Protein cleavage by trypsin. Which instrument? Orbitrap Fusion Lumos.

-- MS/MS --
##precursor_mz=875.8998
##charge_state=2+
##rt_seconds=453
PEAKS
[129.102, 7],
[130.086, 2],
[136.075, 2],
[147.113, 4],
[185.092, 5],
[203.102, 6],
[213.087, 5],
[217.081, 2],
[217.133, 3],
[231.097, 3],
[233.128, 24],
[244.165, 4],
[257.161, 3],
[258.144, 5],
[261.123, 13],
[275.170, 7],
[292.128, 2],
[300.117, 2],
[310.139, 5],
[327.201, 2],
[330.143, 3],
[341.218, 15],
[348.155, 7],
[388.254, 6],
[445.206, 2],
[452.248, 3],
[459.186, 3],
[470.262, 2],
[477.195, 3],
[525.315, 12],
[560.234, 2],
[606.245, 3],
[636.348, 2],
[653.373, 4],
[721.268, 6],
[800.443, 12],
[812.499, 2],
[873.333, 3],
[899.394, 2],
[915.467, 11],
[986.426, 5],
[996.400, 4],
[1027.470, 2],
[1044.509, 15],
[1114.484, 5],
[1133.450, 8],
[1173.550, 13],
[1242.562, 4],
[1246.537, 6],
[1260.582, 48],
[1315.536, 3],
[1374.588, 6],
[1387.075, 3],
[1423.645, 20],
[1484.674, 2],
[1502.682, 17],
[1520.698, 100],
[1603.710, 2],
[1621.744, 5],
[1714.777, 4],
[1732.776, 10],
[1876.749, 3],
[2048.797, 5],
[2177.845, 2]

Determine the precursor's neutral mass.
A neutral mass of 1749.785 Da follows from (m/z − 1.00728) × 2.

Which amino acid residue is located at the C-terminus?
K, that is, lysine.

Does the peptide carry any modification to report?
Modifications to report: none.

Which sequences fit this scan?
ETPYSEEDFQHLQK
Chance of being right: 99%

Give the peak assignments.
* 129.102 = y1-H2O
* 130.086 = y1-NH3
* 136.075 = imm. Y
* 147.113 = y1
* 203.102 = a2
* 213.087 = b2-H2O
* 217.081 = SE internal
* 231.097 = b2
* 233.128 = PY-CO internal
* 257.161 = y2-H2O
* 258.144 = y2-NH3
* 261.123 = PY internal
* 275.170 = y2
* 310.139 = b3-H2O
* 330.143 = PYS-H2O internal
* 348.155 = PYS internal
* 388.254 = y3
* 477.195 = PYSE internal
* 525.315 = y4
* 560.234 = b5-H2O
* 636.348 = y5-NH3
* 653.373 = y5
* 721.268 = PYSEED internal
* 800.443 = y6
* 915.467 = y7
* 1044.509 = y8
* 1173.550 = y9
* 1242.562 = y10-H2O
* 1260.582 = y10
* 1423.645 = y11
* 1502.682 = y12-H2O
* 1520.698 = y12
* 1621.744 = y13